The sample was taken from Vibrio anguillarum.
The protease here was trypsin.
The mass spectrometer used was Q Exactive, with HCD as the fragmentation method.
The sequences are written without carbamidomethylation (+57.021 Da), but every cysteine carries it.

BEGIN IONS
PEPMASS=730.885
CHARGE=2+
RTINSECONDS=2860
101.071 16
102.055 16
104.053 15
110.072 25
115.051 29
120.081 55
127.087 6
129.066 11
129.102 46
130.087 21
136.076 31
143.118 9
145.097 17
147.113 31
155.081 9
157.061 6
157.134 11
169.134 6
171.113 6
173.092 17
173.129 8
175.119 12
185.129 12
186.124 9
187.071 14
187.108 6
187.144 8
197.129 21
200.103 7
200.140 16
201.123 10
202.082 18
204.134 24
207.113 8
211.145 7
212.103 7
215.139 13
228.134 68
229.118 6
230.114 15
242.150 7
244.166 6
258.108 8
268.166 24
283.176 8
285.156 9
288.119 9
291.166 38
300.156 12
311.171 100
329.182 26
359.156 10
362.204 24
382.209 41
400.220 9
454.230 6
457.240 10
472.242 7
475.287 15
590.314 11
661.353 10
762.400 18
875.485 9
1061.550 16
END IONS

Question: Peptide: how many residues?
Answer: Residue count: 15.

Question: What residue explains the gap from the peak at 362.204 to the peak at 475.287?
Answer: They sit 113.083 apart, and that matches leucine or isoleucine (L/I) (residue mass 113.084).

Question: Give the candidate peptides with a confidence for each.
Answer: [Carbamyl]-ALTAGELTADLASGK [probable]

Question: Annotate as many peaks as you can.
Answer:
| m/z | ion |
|---|---|
| 101.071 | int(AG-28) |
| 102.055 | imm. E |
| 115.051 | b1 |
| 129.066 | int(AG) |
| 129.102 | y1-18 |
| 130.087 | y1-17 |
| 145.097 | int(TA-28) |
| 147.113 | y1 |
| 155.081 | int(TA-18) |
| 157.134 | int(LA-28) |
| 173.092 | int(TA) |
| 185.129 | int(LA) |
| 186.124 | y2-18 |
| 187.071 | int(GE) |
| 187.108 | y2-17 |
| 187.144 | int(LT-28) |
| 197.129 | int(LT-18) |
| 200.140 | a2 |
| 201.123 | int(DL-28) |
| 204.134 | y2 |
| 212.103 | int(TAG-18) |
| 215.139 | int(LT) |
| 228.134 | b2 |
| 229.118 | int(DL) |
| 230.114 | int(TAG) |
| 258.108 | int(AGE) |
| 288.119 | int(TAD) |
| 291.166 | y3 |
| 300.156 | int(GEL) |
| 311.171 | b3-18 |
| 329.182 | b3 |
| 359.156 | int(TAGE) |
| 362.204 | y4 |
| 382.209 | b4-18 |
| 400.220 | b4 |
| 457.240 | b5 |
| 475.287 | y5 |
| 590.314 | y6 |
| 661.353 | y7 |
| 762.400 | y8 |
| 875.485 | y9 |
| 1061.550 | y11 |